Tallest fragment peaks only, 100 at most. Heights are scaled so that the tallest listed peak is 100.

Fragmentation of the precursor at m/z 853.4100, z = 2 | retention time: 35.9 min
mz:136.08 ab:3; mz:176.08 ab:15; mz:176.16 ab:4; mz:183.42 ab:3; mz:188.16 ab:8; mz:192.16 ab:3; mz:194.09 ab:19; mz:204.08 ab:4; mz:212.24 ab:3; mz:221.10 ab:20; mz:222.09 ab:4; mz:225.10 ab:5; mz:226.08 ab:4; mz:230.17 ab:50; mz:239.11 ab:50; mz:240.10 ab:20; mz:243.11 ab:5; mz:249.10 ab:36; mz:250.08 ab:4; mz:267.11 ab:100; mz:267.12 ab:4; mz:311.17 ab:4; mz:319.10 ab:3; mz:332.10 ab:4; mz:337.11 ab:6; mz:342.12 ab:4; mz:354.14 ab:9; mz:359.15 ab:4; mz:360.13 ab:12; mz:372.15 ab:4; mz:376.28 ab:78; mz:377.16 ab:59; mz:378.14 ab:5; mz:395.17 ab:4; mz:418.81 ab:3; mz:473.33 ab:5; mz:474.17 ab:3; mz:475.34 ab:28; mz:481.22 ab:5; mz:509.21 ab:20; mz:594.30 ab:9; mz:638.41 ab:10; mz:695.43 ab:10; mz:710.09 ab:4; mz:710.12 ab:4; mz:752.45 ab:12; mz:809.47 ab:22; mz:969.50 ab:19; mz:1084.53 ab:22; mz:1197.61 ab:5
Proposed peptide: HEQNIDC[Carbamidomethyl]GGGYVK[TMT6plex] (99%)
Modifications: carbamidomethylation on C7 and a TMT 6/10/11-plex tag on K13
Chemical formula: C69[13C]4H113N20[15N]O24S
Theoretical neutral mass: 1704.8093 Da
Bond coverage: 11 of 12
Interpreted peaks:
- 136.08: Y immonium
- 230.17: whole tag
- 239.11: a2
- 243.11: int. QN
- 249.10: b2-H2O
- 267.11: b2
- 332.10: int. C[Carbamidomethyl]GGG
- 354.14: int. EQN-H2O
- 372.15: int. EQN
- 376.28: y1
- 377.16: b3-H2O
- 378.14: b3-NH3
- 395.17: b3
- 475.34: y2
- 481.22: a4
- 509.21: b4
- 638.41: y3
- 695.43: y4
- 752.45: y5
- 809.47: y6
- 969.50: y7
- 1084.53: y8
- 1197.61: y9

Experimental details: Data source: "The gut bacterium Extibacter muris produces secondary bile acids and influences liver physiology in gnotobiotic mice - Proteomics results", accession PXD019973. Species sampled: Mus musculus. Mice were colonized from birth with the minimal microbiota Oligo-MM with or without Extibacter muris and fed a low-fat or high-fat diet for eight weeks. Liver proteomes were measured by TMT-labelled untargeted proteomics to assess the effect of E. muris colonization. Conditions of this sample: material: liver. The peptides result from digestion with trypsin. Data were collected on Q Exactive HF.